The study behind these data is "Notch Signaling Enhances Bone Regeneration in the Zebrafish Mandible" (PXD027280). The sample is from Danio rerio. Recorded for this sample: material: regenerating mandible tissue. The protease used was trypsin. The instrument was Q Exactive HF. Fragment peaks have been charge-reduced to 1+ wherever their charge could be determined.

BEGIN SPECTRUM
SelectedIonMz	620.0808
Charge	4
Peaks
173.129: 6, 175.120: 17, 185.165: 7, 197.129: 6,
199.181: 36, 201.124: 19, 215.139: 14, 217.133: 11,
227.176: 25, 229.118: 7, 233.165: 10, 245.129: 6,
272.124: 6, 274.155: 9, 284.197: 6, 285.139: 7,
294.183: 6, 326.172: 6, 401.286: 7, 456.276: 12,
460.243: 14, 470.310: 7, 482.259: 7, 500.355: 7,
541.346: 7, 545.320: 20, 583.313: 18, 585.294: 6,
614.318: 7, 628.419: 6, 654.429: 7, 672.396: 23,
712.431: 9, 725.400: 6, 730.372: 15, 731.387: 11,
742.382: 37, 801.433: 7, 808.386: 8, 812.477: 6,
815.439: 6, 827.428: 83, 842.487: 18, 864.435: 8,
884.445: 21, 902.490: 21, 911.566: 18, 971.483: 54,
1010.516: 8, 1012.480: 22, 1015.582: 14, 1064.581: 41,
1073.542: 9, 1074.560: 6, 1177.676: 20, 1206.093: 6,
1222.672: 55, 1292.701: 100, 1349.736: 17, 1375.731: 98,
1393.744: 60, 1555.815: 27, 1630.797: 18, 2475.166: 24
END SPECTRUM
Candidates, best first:
- RTLVAIGTHDLDTISGPFTYTAK | confident
Modified residues: none
Elemental formula: C111H177N29O35
Error: -0.8 ppm
Matched intensity: 50%
Bonds covered: 13 of 22
From protein: Phenylalanine--tRNA ligase beta subunit (farsb, Q5RKM6)
Location: 156-178
Taxon: Danio rerio
Precursor neutral mass: 2476.294 Da
Explained peaks: 482.259: y4, 583.313: y5, 730.372: y6, 827.428: y7, 884.445: y8, 971.483: y9, 470.310: b4, 541.346: b5, 654.429: b6, 1064.581: b10, 1177.676: b11, 1292.701: b12, 1393.744: b13, 201.124: y2-NH3, 1375.731: b13-H2O, 197.129: TL-H2O internal, 215.139: TL internal, 217.133: PF-CO internal, 229.118: DL internal, 245.129: PF internal, 284.197: LVA internal